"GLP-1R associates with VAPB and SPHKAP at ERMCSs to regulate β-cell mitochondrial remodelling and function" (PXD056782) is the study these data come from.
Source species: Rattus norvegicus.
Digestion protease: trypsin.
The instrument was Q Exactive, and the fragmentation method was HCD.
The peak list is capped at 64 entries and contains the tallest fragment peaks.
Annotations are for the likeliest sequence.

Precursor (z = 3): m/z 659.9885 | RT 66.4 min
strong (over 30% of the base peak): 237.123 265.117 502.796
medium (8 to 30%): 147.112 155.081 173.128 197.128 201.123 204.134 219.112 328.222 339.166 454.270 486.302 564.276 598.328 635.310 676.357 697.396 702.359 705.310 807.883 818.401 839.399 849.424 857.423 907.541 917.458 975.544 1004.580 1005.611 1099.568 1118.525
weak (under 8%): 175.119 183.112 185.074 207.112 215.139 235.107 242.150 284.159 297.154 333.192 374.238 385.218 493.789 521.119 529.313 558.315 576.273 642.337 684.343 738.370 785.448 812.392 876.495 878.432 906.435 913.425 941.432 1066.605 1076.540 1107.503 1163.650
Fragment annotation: 147.112 -> y1 +K; 385.218 -> y3 +HT; 702.359 -> y6 +PGY; 849.424 -> y7 +F; 1099.568 -> y9 +HL; 807.883 -> y14^2; 857.423 -> y15^2 +V; 265.117 -> b2 +TY; 684.343 -> y6-H2O; 237.123 -> a2
Suggested sequence: TYVGPMTEHLFPGYHTK (prob. 90%)
PTMs: none
Theoretical neutral mass: 1976.9455 Da
Precursor mass error: -0.9 ppm
Bond coverage: 7 of 16
Precursor neutral mass: 1976.944 Da